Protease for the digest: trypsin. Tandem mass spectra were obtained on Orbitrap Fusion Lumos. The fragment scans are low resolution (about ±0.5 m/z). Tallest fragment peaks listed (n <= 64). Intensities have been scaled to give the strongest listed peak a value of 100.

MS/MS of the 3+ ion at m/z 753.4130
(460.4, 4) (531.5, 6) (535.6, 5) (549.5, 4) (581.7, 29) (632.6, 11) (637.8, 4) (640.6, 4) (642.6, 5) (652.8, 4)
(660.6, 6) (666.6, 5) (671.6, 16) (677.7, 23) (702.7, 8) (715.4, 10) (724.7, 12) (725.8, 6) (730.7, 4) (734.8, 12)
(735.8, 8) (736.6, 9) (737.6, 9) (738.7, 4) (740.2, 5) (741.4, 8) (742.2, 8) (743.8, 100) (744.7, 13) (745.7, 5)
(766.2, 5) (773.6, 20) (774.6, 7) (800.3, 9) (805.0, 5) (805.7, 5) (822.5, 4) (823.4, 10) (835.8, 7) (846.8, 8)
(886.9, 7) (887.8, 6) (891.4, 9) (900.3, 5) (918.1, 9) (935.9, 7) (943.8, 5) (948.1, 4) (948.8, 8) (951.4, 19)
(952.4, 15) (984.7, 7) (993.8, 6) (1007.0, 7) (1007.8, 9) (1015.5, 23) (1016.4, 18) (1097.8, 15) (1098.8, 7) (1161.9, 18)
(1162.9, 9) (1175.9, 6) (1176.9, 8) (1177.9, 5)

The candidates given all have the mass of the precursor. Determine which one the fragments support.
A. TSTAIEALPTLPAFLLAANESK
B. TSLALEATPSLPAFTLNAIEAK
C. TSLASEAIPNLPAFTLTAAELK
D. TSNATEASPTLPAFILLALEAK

Choice C (TSLASEAIPNLPAFTLTAAELK).

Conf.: 99%
Peaks accounted for: 531.5 is y5, 632.6 is y6, 993.8 is y9, 1161.9 is y11, 581.7 is y11(2+), 743.8 is y14(2+), 800.3 is y15(2+), 835.8 is y16(2+), 943.8 is y18(2+), 660.6 is b7, 773.6 is b8, 984.7 is b10, 1097.8 is b11, 549.5 is b11(2+), 734.8 is y14-H2O(2+), 642.6 is b7-H2O, 1176.9 is b12-H2O, 891.4 is b18-H2O(2+) or y17-H2O(2+), 774.6 is b8 13C, 1098.8 is b11 13C, 1162.9 is y11 13C, 1177.9 is b12-H2O 13C